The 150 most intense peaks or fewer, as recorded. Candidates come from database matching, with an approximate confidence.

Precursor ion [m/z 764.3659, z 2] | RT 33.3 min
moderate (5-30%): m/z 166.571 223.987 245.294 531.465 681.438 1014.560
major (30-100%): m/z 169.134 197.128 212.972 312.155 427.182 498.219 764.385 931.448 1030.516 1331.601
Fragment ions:
931.448: y8
1030.516: y9 +V
1331.601: y12 +DDA
197.128: b2 +PV
312.155: b3 +D
427.182: b4 +D
498.219: b5 +A
169.134: a2
Interpretation: PVDDAVNGLNEEQK [probable, 90%]
PTMs: none | Formula: C63H102N18O26 | Explained intensity: 57% | Order not shown by the fragments: P1-V2, N7-K14

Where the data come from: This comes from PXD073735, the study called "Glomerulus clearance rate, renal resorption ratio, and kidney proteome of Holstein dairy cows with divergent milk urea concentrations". Taxonomy: Bos taurus. The sample: strain: German Holstein; material: kidney cortex and medulla; medium: total mixed ration, 15% crude protein. Enzyme used for proteolysis: trypsin. The mass spectrometer used for acquisition was Q Exactive HF.